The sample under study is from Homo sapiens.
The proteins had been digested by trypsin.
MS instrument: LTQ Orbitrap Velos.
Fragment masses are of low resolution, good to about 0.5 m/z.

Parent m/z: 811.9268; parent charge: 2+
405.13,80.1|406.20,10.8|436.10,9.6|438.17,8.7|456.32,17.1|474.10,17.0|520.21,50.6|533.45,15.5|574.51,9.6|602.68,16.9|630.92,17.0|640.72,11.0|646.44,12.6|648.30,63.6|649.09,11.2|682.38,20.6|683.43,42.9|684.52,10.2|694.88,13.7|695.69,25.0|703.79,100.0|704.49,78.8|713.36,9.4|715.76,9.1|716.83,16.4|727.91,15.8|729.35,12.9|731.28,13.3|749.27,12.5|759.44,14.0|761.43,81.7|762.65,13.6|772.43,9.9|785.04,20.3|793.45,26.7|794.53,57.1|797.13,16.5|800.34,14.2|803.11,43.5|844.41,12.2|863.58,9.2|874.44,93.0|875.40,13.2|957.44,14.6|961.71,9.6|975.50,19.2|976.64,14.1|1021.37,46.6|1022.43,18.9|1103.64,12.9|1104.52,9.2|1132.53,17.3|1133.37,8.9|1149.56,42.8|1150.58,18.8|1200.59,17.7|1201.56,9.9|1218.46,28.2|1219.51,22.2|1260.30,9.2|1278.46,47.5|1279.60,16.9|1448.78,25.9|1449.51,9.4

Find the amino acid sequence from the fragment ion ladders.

The precursor's neutral mass is 1621.839 Da, given m/z 811.9268 and charge 2+.

y series, C-terminal end first, starting from the mass of water plus a proton (19.018):
y 405.13: +386.11 = unidentified residues
y 520.21: +115.08 = D
y 648.30: +128.09 = K/Q
y 761.43: +113.13 = L/I
y 874.44: +113.01 = L/I
y 1021.37: +146.93 = F
y 1149.56: +128.19 = K/Q
y 1278.46: +128.90 = E
MH+ minus the last y ion: 344.39 = unidentified residues

b ladder (N-terminus first), start = proton (1.007):
b 474.10: +473.09 = unidentified residues
b 749.27: +275.17 = maybe C(+57.02) + D, or F + K/Q, or K/Q + M(+15.99); order not shown
b 975.50: +226.23 = maybe E + P, or L/I + L/I; order not shown
b 1103.64: +128.14 = K/Q
b 1218.46: +114.82 = D
b 1448.78: +230.32 = maybe D + D, or E + T, or M + V; order not shown
Gap between the last b ion and the whole peptide (MH+, less water): 156.06 = R

Putting the steps together: <344.39>E(K/Q)FLL(K/Q)D<230.32>R. This is not a full sequence. Mass does not tell L from I, so L stands for either.

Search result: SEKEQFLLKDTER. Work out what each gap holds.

SEK weighs 344.170, for the gap of 344.39.
TE weighs 230.090, for the gap of 230.32.
Peptide mass: 1621.831 Da (calculated).

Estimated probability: 0.99
Ions assigned:
405.13,y3
520.21,y4
648.30,y5
761.43,y6
874.44,y7
1021.37,y8
1149.56,y9
1278.46,y10
703.79,y11^2
474.10,b4
749.27,b6
975.50,b8
1103.64,b9
1218.46,b10
1448.78,b12
1132.53,y9-NH3
731.28,b6-H2O
844.41,b7-H2O
957.44,b8-H2O
1200.59,b10-H2O
803.11,precursor-H2O^2
406.20,y3 M+1
875.40,y7 M+1
976.64,b8 M+1
1022.43,y8 M+1
1104.52,b9 M+1
1133.37,y9-NH3 M+1
1150.58,y9 M+1
1219.51,b10 M+1
1279.60,y10 M+1